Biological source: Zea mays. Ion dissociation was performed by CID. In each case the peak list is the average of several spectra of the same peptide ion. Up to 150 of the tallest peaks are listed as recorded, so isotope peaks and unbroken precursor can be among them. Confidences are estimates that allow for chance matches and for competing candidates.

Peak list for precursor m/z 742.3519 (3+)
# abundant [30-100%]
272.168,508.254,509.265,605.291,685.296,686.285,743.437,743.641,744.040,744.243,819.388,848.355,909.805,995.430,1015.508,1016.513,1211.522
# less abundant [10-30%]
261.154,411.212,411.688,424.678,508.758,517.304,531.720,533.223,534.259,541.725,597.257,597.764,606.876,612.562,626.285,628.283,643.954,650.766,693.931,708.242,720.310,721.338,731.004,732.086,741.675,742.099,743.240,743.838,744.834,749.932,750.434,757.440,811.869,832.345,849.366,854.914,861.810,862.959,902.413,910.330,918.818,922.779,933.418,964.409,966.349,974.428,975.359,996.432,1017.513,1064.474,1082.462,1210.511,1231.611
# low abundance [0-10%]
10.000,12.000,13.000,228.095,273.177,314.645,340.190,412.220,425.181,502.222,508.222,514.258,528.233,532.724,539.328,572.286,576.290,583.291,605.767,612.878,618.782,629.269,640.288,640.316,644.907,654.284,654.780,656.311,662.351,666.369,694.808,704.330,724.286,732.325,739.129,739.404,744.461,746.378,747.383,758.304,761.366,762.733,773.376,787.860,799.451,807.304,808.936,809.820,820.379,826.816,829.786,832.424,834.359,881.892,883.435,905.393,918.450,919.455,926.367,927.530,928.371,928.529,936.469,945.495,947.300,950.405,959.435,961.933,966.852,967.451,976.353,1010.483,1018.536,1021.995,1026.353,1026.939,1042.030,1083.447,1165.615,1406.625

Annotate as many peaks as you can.
272.168 -> y(2)+ | 534.259 -> y(4)+ | 605.291 -> y(5)+ | 720.310 -> y(6)+ | 819.388 -> y(7)+ | 918.450 -> y(8)+ | 1015.508 -> y(9)+ | 508.254 -> y(9)++ | 572.286 -> y(10)++ | 628.283 -> b(6)+ | 314.645 -> b(6)++ | 685.296 -> b(7)+ | 848.355 -> b(8)+ | 424.678 -> b(8)++ | 995.430 -> b(9)+ | 1082.462 -> b(10)+ | 541.725 -> b(10)++ | 1210.511 -> b(11)+ | 605.767 -> b(11)++ | 654.284 -> b(12)++ | 1406.625 -> b(13)+ | 533.223 -> b(10)-NH3++ | 597.257 -> b(11)-NH3++ | 694.808 -> b(13)-H2O++ | 744.834 -> b(14)-NH3++ | 411.212 -> int(PVVD) | 412.220 -> int(SQPV) | 425.181 -> b(8)++ 13C | 508.758 -> y(9)++ 13C | 597.764 -> b(11)-NH3++ 13C | 654.780 -> b(12)++ 13C | 820.379 -> y(7)+ 13C | 849.366 -> b(8)+ 13C | 919.455 -> y(8)+ 13C | 996.432 -> b(9)+ 13C | 1016.513 -> y(9)+ 13C | 1017.513 -> y(9)+ 13C2

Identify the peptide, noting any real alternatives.
HGSAFQGYFSQPVVDAFDPR
Posterior probability: 0.99
Next best: none close

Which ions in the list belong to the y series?
y2, y4, y5, y6, y7, y8, y9 and y10.

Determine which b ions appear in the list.
b6, b7, b8, b9, b10, b11, b12 and b13.

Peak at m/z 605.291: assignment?
m/z 605.291 is due to y(5)+, that is, the last 5 residues (AFDPR), charge 1+.